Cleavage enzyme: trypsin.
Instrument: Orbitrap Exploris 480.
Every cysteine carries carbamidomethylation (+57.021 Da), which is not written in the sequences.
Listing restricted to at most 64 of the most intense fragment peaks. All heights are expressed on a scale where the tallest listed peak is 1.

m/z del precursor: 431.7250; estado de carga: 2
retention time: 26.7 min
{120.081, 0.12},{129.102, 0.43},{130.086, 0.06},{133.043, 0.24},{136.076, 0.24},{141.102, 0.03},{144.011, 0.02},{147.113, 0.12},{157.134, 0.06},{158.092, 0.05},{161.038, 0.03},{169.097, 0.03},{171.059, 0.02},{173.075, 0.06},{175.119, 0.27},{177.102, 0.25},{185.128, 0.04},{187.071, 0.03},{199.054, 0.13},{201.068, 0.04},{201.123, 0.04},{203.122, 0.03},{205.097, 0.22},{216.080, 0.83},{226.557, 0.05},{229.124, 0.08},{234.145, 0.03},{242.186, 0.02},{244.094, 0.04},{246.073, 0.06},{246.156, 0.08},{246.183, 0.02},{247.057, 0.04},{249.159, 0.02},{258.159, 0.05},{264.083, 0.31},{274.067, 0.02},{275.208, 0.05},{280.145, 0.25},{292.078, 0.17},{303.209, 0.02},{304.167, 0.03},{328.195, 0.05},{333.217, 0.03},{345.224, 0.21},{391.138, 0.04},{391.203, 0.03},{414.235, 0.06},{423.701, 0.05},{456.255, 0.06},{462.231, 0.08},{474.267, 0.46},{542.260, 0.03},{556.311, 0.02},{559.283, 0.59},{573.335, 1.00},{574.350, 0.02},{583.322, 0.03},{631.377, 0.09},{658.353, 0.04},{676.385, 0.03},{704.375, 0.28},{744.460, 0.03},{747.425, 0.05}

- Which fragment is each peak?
  175.12 is y1, 462.23 is y4, 280.15 is y5²⁺, 658.35 is y6, 205.10 is b2, 304.17 is b3, 559.28 is b6, 158.09 is y1-NH3, 542.26 is y5-NH3, 177.10 is a2, 120.08 is Imm-F

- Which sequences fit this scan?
  - GFVPASER	98%
Likely also present: CMVEVAR/2 at m/z 432.71, with 246.16 is y2, 292.08 is b2, 345.22 is y3, 474.27 is y4, 573.34 is y5, 704.38 is y6